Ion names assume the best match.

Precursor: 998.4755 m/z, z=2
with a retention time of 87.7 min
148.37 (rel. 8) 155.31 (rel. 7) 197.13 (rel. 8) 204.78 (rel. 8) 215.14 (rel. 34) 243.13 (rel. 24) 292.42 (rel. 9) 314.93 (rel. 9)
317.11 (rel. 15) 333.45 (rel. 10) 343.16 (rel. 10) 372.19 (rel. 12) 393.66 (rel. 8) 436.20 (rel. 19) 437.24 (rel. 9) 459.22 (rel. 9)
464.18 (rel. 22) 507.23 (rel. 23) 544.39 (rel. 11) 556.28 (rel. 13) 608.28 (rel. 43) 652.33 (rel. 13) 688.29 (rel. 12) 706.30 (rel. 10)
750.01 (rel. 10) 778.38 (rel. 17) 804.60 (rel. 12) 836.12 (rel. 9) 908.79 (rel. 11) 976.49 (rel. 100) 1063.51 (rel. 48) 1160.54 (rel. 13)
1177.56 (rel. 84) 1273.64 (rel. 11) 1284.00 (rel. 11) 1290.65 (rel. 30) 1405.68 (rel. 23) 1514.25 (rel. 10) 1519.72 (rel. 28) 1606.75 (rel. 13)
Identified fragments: 976.49 (y9); 1177.56 (y11); 1063.51 (y10); 608.28 (y5); 215.14 (a2); 1290.65 (y12); 1519.72 (y14); 243.13 (b2); 1405.68 (y13); 507.23 (y4); 464.18 (FSND internal); 436.20 (y3); 778.38 (y7); 317.11 (SND internal); 1160.54 (y11-NH3); 1606.75 (y15); 372.19 (b3-H2O); 688.29 (b6-H2O); 706.30 (b6); 343.16 (NDI internal); 459.22 (b4-H2O)
Proposed peptides:
  ELFSNDINSPTGITATC(cam)R (confidence 99%)
PTMs: carbamidomethylation on C17
Elemental formula: C83H134N24O31S
Calculated monoisotopic mass: 1994.9368 Da
Intensity explained: 76%
Backbone bonds with an ion: 12 of 17
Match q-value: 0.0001
Protein: Thymopoietin a (tmpoa, A0A671V601)
Protein positions: 453-470
Measured neutral mass: 1994.936 Da
Order taken from the database: E1-L2, P10-T11, G12-I13, T16-R18

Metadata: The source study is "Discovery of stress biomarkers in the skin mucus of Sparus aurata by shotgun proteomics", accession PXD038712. The sample derives from Sparus aurata. Experimental condition: material: skin mucus; treatment: hypoxia. Protease for the digest: trypsin. Source instrument: Q Exactive.